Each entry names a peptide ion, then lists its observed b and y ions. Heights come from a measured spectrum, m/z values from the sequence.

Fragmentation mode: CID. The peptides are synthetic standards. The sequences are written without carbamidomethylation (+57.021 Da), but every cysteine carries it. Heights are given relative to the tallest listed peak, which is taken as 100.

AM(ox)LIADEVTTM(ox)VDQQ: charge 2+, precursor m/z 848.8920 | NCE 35
<peaks>
1550.708   36 "b14"
1422.649   27 "b13"
1365.620   7 "y12"
1307.622   68 "b12"
1252.536   61 "y11"
1208.554   56 "b11"
1181.499   33 "y10"
1066.472   24 "y9"
1061.518   71 "b10"
960.471   69 "b9"
937.430   47 "y8"
859.423   74 "b8"
838.361   93 "y7"
760.355   42 "b7"
737.313   87 "y6"
636.266   100 "y5"
631.312   21 "b6"
516.285   16 "b5"
489.230   37 "y4"
445.248   28 "b4"
390.162   27 "y3"
332.164   18 "b3"
275.135   6 "y2"
</peaks>

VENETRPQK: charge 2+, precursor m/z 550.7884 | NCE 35
<peaks>
954.464   18 "b8"
872.458   38 "y7"
758.416   8 "y6"
729.353   36 "b6"
629.373   44 "y5"
528.325   48 "y4"
501.254   48 "y8^2"
436.733   100 "y7^2"
372.224   21 "y3"
343.161   5 "b3"
229.118   38 "b2"
</peaks>

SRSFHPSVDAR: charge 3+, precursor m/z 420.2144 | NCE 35
<peaks>
644.336   17 "y6"
615.300   81 "b5"
547.283   15 "y5"
542.762   1 "b10^2"
508.251   71 "y9^2"
507.244   99 "b9^2"
478.241   6 "b4"
460.251   10 "y4"
400.196   13 "b7^2"
391.201   4 "y7^2"
361.183   3 "y3"
356.680   2 "b6^2"
322.672   100 "y6^2"
308.154   17 "b5^2"
246.156   97 "y2"
175.119   3 "y1"
</peaks>

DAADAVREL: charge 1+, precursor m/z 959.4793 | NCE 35
<peaks>
844.452   100 "y8"
828.385   10 "b8"
773.415   2 "y7"
702.378   4 "y6"
699.342   10 "b7"
587.351   70 "y5"
543.241   2 "b6"
516.314   2 "y4"
444.173   3 "b5"
417.246   1 "y3"
</peaks>

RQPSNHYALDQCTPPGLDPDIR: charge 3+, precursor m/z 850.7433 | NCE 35
<peaks>
1668.755   1 "b14"
1667.806   1 "y15"
1596.769   1 "y14"
1571.702   12 "b13"
1483.685   4 "y13"
1368.658   6 "y12"
1310.624   2 "b11"
1240.599   8 "y11"
1188.556   8 "b21^2"
1182.565   12 "b10"
1133.531   23 "y20^2"
1132.013   74 "b20^2"
1080.568   17 "y10"
1074.500   2 "b19^2"
1067.538   5 "b9"
1041.489   2 "y18^2"
1025.974   100 "b18^2"
984.468   3 "y17^2"
979.521   81 "y9"
968.460   17 "b17^2"
954.454   8 "b8"
915.938   4 "y16^2"
911.918   3 "b16^2"
883.417   13 "b7"
882.468   15 "y8"
834.406   10 "y15^2"
798.888   2 "y14^2"
786.355   66 "b13^2"
785.415   7 "y7"
742.346   3 "y13^2"
735.831   26 "b12^2"
728.394   5 "y6"
720.354   12 "b6"
684.832   2 "y12^2"
655.815   26 "b11^2"
615.310   9 "y5"
591.786   17 "b10^2"
583.295   6 "b5"
540.788   1 "y10^2"
534.273   8 "b9^2"
500.283   38 "y4"
490.264   19 "y9^2"
477.731   14 "b8^2"
469.252   2 "b4"
442.212   6 "b7^2"
441.738   1 "y8^2"
360.680   4 "b6^2"
288.203   31 "y2"
285.167   2 "b2"
</peaks>

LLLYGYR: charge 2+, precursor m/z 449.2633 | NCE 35
<peaks>
784.435   3 "y6"
723.408   2 "b6"
671.351   100 "y5"
560.344   1 "b5"
558.267   43 "y4"
503.323   6 "b4"
395.204   19 "y3"
392.721   4 "y6^2"
340.259   15 "b3"
338.182   2 "y2"
336.179   8 "y5^2"
227.175   45 "b2"
175.119   2 "y1"
</peaks>

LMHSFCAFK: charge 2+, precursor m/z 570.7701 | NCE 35
<peaks>
994.427   4 "b8"
896.408   17 "y7"
847.359   2 "b7"
759.349   27 "y6"
672.317   7 "y5"
525.249   3 "y4"
514.228   12 "y8^2"
469.223   2 "b4"
448.708   100 "y7^2"
382.191   8 "b3"
365.218   1 "y3"
294.181   1 "y2"
245.132   1 "b2"
</peaks>